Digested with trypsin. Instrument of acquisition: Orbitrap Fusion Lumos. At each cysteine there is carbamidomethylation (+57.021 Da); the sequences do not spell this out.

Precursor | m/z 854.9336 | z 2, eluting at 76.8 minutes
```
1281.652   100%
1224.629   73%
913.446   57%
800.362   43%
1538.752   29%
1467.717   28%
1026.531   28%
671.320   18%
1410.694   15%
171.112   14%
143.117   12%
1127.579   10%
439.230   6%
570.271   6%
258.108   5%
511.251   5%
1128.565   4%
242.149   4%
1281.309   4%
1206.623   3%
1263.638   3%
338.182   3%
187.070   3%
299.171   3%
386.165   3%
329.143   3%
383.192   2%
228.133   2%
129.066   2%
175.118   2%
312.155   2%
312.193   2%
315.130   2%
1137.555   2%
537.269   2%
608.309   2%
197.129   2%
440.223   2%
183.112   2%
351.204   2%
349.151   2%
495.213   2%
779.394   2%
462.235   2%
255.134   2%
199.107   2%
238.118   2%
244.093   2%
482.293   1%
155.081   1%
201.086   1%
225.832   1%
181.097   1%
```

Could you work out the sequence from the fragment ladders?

At charge 2+, a precursor m/z of 854.9336 gives a neutral mass of 1707.853 Da.

y series | from C-terminus | start H2O + H+ (19.018):
y1 175.118: +156.100 = R
y2 338.182: +163.064 = Y
y3 439.230: +101.048 = T
y4 570.271: +131.041 = M
y5 671.320: +101.049 = T
y6 800.362: +129.042 = E
y7 913.446: +113.084 = L/I
y8 1026.531: +113.085 = L/I
y9 1127.579: +101.048 = T
y10 1224.629: +97.050 = P
y11 1281.652: +57.023 = G
y12 1410.694: +129.042 = E
y13 1467.717: +57.023 = G
y14 1538.752: +71.035 = A
Remaining mass between the last y ion and MH+: 170.11 = possibly A + V, or G + L/I (order not shown)

The b series is read from the N-terminus and starts from a proton (1.007):
b2 171.112: +170.105 = possibly A + V, or G + L/I (order not shown)
b3 242.149: +71.037 = A
b4 299.171: +57.022 = G

From these steps alone: [gap 170.105]AGEGPTLLETMTYR. Each L may be isoleucine.

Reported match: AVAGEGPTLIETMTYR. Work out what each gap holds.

- AV: calculated 170.106, observed 170.105
The whole peptide comes to 1707.850 Da, against 1707.853 measured.

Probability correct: 99%
Peak assignments:
129.066  AG internal
143.117  a2
155.081  GP internal
171.112  b2
175.118  y1
181.097  PT-H2O internal
187.070  GE internal
199.107  PT internal
228.133  VAG internal
242.149  b3
244.093  GEG internal
258.108  AGE internal
299.171  b4
312.193  PTL internal
315.130  AGEG internal
338.182  y2
439.230  y3
570.271  y4
671.320  y5
800.362  y6
913.446  y7
1026.531  y8
1127.579  y9
1206.623  y10-H2O
1224.629  y10
1263.638  y11-H2O
1281.652  y11
1410.694  y12
1467.717  y13
1538.752  y14